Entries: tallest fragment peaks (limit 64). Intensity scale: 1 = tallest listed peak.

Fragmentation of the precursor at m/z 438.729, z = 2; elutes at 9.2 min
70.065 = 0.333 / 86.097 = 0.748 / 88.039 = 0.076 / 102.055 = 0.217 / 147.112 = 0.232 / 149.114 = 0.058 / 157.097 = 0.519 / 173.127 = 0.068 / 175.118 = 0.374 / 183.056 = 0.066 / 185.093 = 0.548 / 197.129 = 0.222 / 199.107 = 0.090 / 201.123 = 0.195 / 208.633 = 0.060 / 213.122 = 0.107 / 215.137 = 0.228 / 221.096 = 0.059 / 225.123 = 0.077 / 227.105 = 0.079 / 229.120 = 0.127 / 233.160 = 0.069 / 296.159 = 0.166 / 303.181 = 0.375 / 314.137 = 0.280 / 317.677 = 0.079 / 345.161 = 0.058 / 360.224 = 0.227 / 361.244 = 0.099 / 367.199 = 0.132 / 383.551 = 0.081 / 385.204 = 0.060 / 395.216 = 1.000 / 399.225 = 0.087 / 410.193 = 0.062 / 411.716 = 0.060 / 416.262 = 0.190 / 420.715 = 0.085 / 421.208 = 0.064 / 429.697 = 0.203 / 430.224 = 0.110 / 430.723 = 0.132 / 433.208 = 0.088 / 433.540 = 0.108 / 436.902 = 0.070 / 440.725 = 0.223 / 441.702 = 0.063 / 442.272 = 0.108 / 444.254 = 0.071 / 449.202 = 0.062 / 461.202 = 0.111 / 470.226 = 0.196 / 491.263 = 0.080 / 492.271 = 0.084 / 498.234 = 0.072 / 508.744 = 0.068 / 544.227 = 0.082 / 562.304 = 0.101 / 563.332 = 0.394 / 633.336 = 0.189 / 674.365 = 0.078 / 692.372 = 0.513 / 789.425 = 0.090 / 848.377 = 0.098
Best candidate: SPEFIQR
Assignment confidence: confident, 99%
Mods: none
Calculated mass: 875.4501 Da
Bond coverage: 6 of 6
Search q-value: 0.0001
Source protein: peptidylprolyl isomerase (MEALZ_1838, G4T1U2)
Position in protein: 95-101
Organism: Methylotuvimicrobium alcaliphilum
Residues whose order the peaks leave open: none
Explained peaks: 395.22 y6²⁺, 86.10 immonium L/I, 185.09 b2, 157.10 a2, 692.37 y5, 563.33 y4, 303.18 y2, 175.12 y1, 70.07 immonium P, 314.14 b3, 102.06 immonium E, 416.26 y3, 461.20 b4, 430.22 prec-NH3²⁺, 199.11 internal-PE-CO, 789.43 y6, 433.21 a4, 227.11 internal-PE, 674.37 y5-H2O

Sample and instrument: The material is from Methylotuvimicrobium alcaliphilum 20Z. Experimental condition: material: cells; medium: Pi medium with methane. Proteins were cut into peptides with trypsin. Data were collected on 6550 iFunnel Q-TOF LC/MS.